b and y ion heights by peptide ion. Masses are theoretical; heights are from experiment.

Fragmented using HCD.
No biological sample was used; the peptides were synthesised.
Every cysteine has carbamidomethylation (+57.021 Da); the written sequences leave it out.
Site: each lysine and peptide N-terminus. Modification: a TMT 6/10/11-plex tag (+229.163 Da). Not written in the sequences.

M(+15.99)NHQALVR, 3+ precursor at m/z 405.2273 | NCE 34
175.119: 53 (y1)
274.187: 18 (y2)
314.657: 10 (b3^2)
362.217: 5 (y6^2)
377.206: 7 (b1)
378.687: 9 (b4^2)
387.271: 34 (y3)
414.205: 4 (b5^2)
458.309: 100 (y4)
491.249: 10 (b2)
586.367: 44 (y5)
628.307: 11 (b3)

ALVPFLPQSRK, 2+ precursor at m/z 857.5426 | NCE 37
301.207: 40 (b1)
376.276: 9 (y1)
414.291: 89 (b2)
422.764: 1 (y5^2)
513.360: 75 (b3)
532.377: 1 (y2)
601.366: 12 (y8^2)
619.409: 2 (y3)
650.901: 3 (y9^2)
669.908: 2 (b10^2)
707.443: 1 (y10^2)
757.481: 6 (b5)
844.520: 19 (y5)
870.565: 6 (b6)
957.604: 4 (y6)
1104.673: 4 (y7)
1201.725: 100 (y8)
1300.794: 13 (y9)
1413.878: 8 (y10)

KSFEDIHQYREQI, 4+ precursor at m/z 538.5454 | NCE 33
132.102: 1 (y1)
411.268: 1 (b3^2)
439.252: 3 (b7^3)
475.789: 3 (b4^2)
481.938: 3 (b8^3)
487.246: 16 (y7^2)
533.303: 100 (b5^2)
543.788: 17 (y8^2)
545.304: 2 (y4)
589.845: 18 (b6^2)
631.340: 1 (b11^3)
658.374: 3 (b7^2)
674.027: 3 (b12^3)
708.367: 9 (y5)
836.426: 16 (y6)
973.485: 1 (y7)

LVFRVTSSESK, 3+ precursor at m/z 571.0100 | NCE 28
343.254: 42 (b1)
373.250: 63 (b4^2)
376.276: 49 (y1)
442.323: 25 (b2)
463.308: 100 (y2)
516.824: 24 (b7^2)
560.340: 34 (b8^2)
592.350: 46 (y3)
624.861: 98 (b9^2)
635.354: 20 (y9^2)
668.377: 15 (b10^2)
679.382: 46 (y4)
684.888: 61 (y10^2)
766.414: 24 (y5)
867.462: 25 (y6)
966.531: 14 (y7)

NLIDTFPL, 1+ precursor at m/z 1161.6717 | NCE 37
229.155: 6 (y2)
344.213: 60 (b1)
457.297: 65 (b2)
570.381: 25 (b3)
685.408: 100 (b4)
786.456: 29 (b5)
933.524: 5 (b6)

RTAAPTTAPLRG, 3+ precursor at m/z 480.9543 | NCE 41
193.639: 14 (b1^2)
221.642: 11 (y4^2)
232.140: 9 (y2)
244.163: 18 (b2^2)
279.682: 15 (b3^2)
315.200: 21 (b4^2)
345.224: 12 (y3)
363.727: 19 (b5^2)
386.271: 6 (b1)
406.735: 3 (y8^2)
414.250: 23 (b6^2)
442.277: 95 (y4)
464.774: 52 (b7^2)
487.319: 6 (b2)
500.293: 48 (b8^2)
513.314: 71 (y5)
548.819: 6 (b9^2)
558.356: 27 (b3)
605.361: 4 (b10^2)
614.362: 100 (y6)
629.393: 35 (b4)
715.410: 77 (y7)
812.462: 54 (y8)
827.494: 7 (b6)
883.500: 8 (y9)
928.541: 7 (b7)
954.537: 13 (y10)
999.578: 8 (b8)
1055.584: 8 (y11)

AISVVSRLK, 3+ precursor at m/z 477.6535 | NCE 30
301.207: 23 (b1)
376.276: 100 (y1)
414.291: 16 (b2)
471.800: 95 (b7^2)
489.360: 93 (y2)
501.323: 55 (b3)
509.335: 25 (y7^2)
528.342: 22 (b8^2)
565.877: 53 (y8^2)
600.392: 93 (b4)
699.460: 37 (b5)
786.492: 11 (b6)
1017.662: 10 (y7)

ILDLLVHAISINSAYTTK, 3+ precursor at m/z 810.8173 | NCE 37
343.254: 9 (b1)
376.276: 29 (y1)
456.338: 18 (b2)
477.323: 13 (y2)
517.334: 84 (b7^2)
552.853: 81 (b8^2)
571.365: 22 (b3)
578.371: 21 (y3)
609.395: 14 (b9^2)
652.911: 13 (b10^2)
684.449: 27 (b4)
741.434: 26 (y4)
766.474: 11 (b12^2)
797.533: 64 (b5)
812.472: 22 (y5)
896.602: 100 (b6)
899.504: 21 (y6)
1013.547: 21 (y7)
1126.631: 10 (y8)
1213.663: 27 (y9)
1326.747: 16 (y10)

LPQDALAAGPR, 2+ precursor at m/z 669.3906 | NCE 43
175.119: 15 (y1)
272.172: 13 (y2)
329.193: 17 (y3)
343.254: 93 (b1)
400.230: 15 (y4)
440.307: 3 (b2)
471.267: 14 (y5)
498.267: 4 (y10^2)
584.352: 6 (y6)
655.389: 97 (y7)
683.393: 36 (b4)
754.430: 31 (b5)
770.416: 22 (y8)
867.514: 10 (b6)
898.474: 12 (y9)
938.551: 8 (b7)
995.527: 100 (y10)
1009.588: 4 (b8)

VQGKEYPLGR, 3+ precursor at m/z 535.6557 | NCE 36
175.119: 67 (y1)
232.140: 7 (y2)
329.239: 26 (b1)
436.292: 16 (b4^2)
442.277: 20 (y4)
457.297: 9 (b2)
500.813: 82 (b5^2)
514.319: 9 (b3)
574.835: 22 (y8^2)
582.345: 100 (b6^2)
605.341: 34 (y5)
630.871: 20 (b7^2)
638.864: 51 (y9^2)
687.413: 32 (b8^2)
715.924: 49 (b9^2)
734.383: 7 (y6)
1148.662: 4 (y8)
1276.721: 6 (y9)

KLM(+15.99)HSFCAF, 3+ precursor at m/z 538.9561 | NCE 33
166.086: 100 (y1)
237.123: 31 (y2)
294.218: 7 (b1^2)
350.760: 6 (b2^2)
397.154: 10 (y3)
424.277: 20 (b3^2)
492.807: 58 (b4^2)
536.323: 84 (b5^2)
609.857: 69 (b6^2)
689.872: 38 (b7^2)
725.391: 14 (b8^2)
847.548: 3 (b3)

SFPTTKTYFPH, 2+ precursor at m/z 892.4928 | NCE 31
156.077: 17 (y1)
253.130: 45 (y2)
317.202: 16 (b1)
400.198: 6 (y3)
464.271: 22 (b2)
560.842: 4 (b6^2)
563.261: 2 (y4)
611.366: 9 (b7^2)
660.861: 4 (y9^2)
662.371: 2 (b4)
664.309: 1 (y5)
692.897: 44 (b8^2)
734.395: 3 (y10^2)
763.419: 2 (b5)
766.432: 100 (b9^2)
814.958: 10 (b10^2)
1021.567: 2 (y6)
1120.677: 4 (b6)
1221.724: 4 (b7)
1223.662: 1 (y8)
1320.715: 13 (y9)
1384.788: 8 (b8)
1467.783: 2 (y10)
1531.856: 11 (b9)